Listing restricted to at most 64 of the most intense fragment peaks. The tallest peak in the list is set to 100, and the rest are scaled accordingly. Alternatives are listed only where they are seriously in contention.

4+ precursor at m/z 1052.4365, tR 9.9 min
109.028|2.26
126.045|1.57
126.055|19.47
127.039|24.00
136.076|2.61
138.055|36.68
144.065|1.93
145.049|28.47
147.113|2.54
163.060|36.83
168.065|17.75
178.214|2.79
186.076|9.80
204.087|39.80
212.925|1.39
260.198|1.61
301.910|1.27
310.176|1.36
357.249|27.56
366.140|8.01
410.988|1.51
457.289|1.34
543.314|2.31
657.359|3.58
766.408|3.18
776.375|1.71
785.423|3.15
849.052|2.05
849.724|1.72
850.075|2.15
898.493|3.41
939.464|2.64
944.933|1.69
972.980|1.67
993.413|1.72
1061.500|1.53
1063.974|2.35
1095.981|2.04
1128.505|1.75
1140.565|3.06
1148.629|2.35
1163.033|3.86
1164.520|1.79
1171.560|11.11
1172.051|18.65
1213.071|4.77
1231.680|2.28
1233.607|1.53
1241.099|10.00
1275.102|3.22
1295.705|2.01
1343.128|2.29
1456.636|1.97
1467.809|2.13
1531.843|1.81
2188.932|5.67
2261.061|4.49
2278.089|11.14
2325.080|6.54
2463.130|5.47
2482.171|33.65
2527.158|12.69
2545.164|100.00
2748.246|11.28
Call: YGN(HexNAc2Hex9)MTEDHVM(ox)HLLQNADPLK
ID confidence: 90%
Other possibilities: none
Modifications: an N-glycan of composition HexNAc2Hex9 on N3 and oxidation on M10 | Share of listed intensity explained: 52% | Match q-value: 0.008 | Order not fixed by the main ion series: Y1-G2, N3-D7, H8-M10, H11-L12, A16-D17
Assignments:
  2545.164 Y1
  204.087 ox HexNAc
  138.055 ox HexNAc fragment
  357.249 y3
  168.065 ox HexNAc-2H2O
  2748.246 Y2
  1171.560 Y0++
  186.076 ox HexNAc-H2O
  366.140 ox HexHexNAc
  657.359 y6
  898.493 y8
  766.408 y13++
  785.423 y7
  136.076 immonium Y
  147.113 y1
  1148.629 y10
  543.314 y5
  1231.680 y11-CH4SO
  1467.809 y13-CH4SO
  849.052 Y1+++
  144.065 ox HexNAc fragment
  993.413 b17++
  260.198 y2
  1061.500 y18++

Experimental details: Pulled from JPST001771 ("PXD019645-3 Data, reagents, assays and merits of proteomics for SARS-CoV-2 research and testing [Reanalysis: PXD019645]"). The digestion used trypsin. MS used: Orbitrap Fusion Lumos.